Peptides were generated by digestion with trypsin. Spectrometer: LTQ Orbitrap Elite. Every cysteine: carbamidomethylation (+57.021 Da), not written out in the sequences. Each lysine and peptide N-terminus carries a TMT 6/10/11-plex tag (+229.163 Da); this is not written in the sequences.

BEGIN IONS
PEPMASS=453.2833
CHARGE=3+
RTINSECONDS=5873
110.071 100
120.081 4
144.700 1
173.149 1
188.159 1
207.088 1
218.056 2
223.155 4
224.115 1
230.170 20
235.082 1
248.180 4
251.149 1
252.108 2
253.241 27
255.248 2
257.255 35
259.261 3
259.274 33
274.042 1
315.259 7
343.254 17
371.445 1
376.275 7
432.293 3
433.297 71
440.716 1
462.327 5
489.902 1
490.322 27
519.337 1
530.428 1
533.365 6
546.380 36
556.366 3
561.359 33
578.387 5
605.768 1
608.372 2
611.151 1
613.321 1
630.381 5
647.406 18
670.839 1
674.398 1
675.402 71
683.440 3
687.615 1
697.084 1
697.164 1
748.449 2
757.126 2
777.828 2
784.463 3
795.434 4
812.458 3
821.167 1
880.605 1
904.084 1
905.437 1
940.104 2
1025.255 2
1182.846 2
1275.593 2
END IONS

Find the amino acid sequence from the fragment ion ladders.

Taking the precursor at m/z 453.2833 with its charge of 3+, we get a neutral mass of 1356.828 Da.

y ions read from the C-terminal end; the starting point is water plus a proton (19.018):
y1 376.275: +357.257 = K(+229.16)
y2 433.297: +57.022 = G
y3 546.380: +113.083 = L/I
y4 683.440: +137.060 = H
Difference between MH+ and the last y ion: 674.40 = a stretch that the mass alone does not identify

b series, N-terminal end first, starting from the mass of a proton (1.007):
b1 343.254: +342.247 = L/I with the terminal +229.16
b2 490.322: +147.068 = F
b3 561.359: +71.037 = A
b4 675.402: +114.043 = N
b5 812.458: +137.056 = H
Taking water and the last b ion from MH+ leaves 527.37 = a stretch that the mass alone does not identify

With a calculated mass of 1356.828 Da, LFANHLGK is the matched peptide. Note that the steps do not separate L from I.

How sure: confident
Fragment assignments:
* 110.071 = Imm-H
* 120.081 = Imm-F
* 223.155 = internal HL-CO
* 224.115 = internal NH-CO
* 230.170 = tag ion
* 251.149 = internal HL
* 252.108 = internal NH
* 315.259 = a1
* 343.254 = b1
* 376.275 = y1
* 433.297 = y2
* 462.327 = a2
* 490.322 = b2
* 533.365 = a3
* 546.380 = y3
* 561.359 = b3
* 647.406 = a4
* 675.402 = b4
* 683.440 = y4
* 784.463 = a5
* 795.434 = b5-NH3
* 812.458 = b5